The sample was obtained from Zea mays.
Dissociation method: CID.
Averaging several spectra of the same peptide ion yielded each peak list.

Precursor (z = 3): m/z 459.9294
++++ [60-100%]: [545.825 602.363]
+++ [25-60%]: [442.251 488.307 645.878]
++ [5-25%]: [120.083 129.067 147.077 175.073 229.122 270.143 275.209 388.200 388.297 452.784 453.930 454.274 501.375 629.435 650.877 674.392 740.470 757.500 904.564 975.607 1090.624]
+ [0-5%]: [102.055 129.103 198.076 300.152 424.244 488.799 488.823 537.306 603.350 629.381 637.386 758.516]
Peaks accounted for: {"275.209": "y_2", "388.297": "y_3", "501.375": "y_4", "629.435": "y_5", "757.500": "y_6", "904.564": "y_7", "452.784": "y_7²⁺", "975.607": "y_8", "488.307": "y_8²⁺", "1090.624": "y_9", "545.825": "y_9²⁺", "602.363": "y_10²⁺", "645.878": "y_11²⁺", "175.073": "b_2", "129.103": "y_1-H2O", "740.470": "y_6-NH3", "537.306": "y_9-NH3²⁺", "270.143": "b_3-H2O", "147.077": "a_2", "453.930": "parent-H2O³⁺", "229.122": "internal LD", "300.152": "internal LDA", "120.083": "imm F", "758.516": "y_6+i"}
Peptide call: SSLDAFQQILKK (99%)
Monoisotopic mass: 1376.7664 Da | Share of listed intensity explained: 81% | Bonds covered: 10 of 11 | Order not fixed by the main ion series: none